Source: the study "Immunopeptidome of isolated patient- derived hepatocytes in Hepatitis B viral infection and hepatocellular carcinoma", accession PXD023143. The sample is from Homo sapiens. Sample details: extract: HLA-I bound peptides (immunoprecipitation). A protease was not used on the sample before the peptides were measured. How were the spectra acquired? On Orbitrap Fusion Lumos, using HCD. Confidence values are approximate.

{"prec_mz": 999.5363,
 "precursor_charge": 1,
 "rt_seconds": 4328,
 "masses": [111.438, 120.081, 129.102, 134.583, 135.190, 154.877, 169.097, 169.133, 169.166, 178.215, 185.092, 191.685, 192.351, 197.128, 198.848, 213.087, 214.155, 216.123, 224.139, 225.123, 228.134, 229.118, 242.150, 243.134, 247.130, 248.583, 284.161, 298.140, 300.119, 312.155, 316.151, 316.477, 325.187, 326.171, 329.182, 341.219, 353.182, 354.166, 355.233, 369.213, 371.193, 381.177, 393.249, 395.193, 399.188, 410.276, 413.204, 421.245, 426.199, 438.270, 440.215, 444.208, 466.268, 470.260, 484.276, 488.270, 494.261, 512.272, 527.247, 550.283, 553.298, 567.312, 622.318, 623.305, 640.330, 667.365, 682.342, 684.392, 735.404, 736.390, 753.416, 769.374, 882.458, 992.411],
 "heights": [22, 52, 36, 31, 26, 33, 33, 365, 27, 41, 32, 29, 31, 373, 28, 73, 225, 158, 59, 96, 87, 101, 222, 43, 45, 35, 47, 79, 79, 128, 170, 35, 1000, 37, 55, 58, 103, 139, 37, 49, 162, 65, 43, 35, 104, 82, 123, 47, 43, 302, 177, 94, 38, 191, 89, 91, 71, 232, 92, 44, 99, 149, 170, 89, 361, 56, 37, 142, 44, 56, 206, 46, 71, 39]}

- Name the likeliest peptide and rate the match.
  #1 LSDPVQLEV (confidence 99%)

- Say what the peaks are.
  y2-H2O = 229.118, y2 = 247.130, SDP internal = 300.119, DPV internal = 312.155, b3 = 316.151, PVQ internal = 325.187, VQL internal = 341.219, QLE-H2O internal = 353.182, QLE internal = 371.193, b4-H2O = 395.193, SDPV internal = 399.188, b4 = 413.204, PVQL internal = 438.270, DPVQ internal = 440.215, y4-H2O = 470.260, a5 = 484.276, y4 = 488.270, b5-H2O = 494.261, b5 = 512.272, PVQLE internal = 567.312, b6-H2O = 622.318, b6-NH3 = 623.305, b6 = 640.330, y6-NH3 = 667.365, y6 = 684.392, b7-H2O = 735.404, b7-NH3 = 736.390, b7 = 753.416, b8 = 882.458

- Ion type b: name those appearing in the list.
  b3, b4, b5, b6, b7 and b8.

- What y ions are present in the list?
  y2, y4 and y6.

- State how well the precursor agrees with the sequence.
  Calculation gives m/z 999.5357, hence an error of +0.6 ppm.